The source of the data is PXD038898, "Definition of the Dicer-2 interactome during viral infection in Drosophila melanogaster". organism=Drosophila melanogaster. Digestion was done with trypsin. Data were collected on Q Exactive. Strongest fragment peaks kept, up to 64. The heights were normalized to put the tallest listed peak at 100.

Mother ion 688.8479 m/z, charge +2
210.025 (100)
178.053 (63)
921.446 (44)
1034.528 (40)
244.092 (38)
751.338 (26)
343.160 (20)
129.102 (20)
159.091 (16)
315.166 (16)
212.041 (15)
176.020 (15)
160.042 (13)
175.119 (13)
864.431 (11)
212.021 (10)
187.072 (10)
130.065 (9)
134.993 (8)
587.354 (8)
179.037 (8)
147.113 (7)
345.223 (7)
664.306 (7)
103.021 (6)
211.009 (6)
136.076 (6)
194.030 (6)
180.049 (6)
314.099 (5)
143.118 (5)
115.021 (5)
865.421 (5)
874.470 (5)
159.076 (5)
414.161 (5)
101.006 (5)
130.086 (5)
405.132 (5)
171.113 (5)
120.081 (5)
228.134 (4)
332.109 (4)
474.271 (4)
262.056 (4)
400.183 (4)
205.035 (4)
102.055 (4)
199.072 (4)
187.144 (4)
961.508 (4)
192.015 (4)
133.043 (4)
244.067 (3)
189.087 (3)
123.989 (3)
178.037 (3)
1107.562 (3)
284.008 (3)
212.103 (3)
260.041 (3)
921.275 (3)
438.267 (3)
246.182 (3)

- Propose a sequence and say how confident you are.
  DAGVLGLSSAAMER
Assignment confidence: very strong

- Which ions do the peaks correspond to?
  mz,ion
175.119,y1 +R
664.306,y6
751.338,y7 +S
921.446,y9 +GL
1034.528,y10 +L
187.072,b2 +DA
244.092,b3 +G
343.160,b4 +V
159.076,a2
315.166,a4
228.134,internal AGV
102.055,immonium E

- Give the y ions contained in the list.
  y1, y6, y7, y9 and y10.

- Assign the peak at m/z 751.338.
  At m/z 751.338 the ion is y7, which denotes the last 7 residues (SSAAMER), charge 1+.

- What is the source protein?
  Troponin T, skeletal muscle (up, P19351), residues 152 to 165.

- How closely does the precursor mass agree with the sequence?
  We calculate m/z 688.8456, so the error is +3.4 ppm.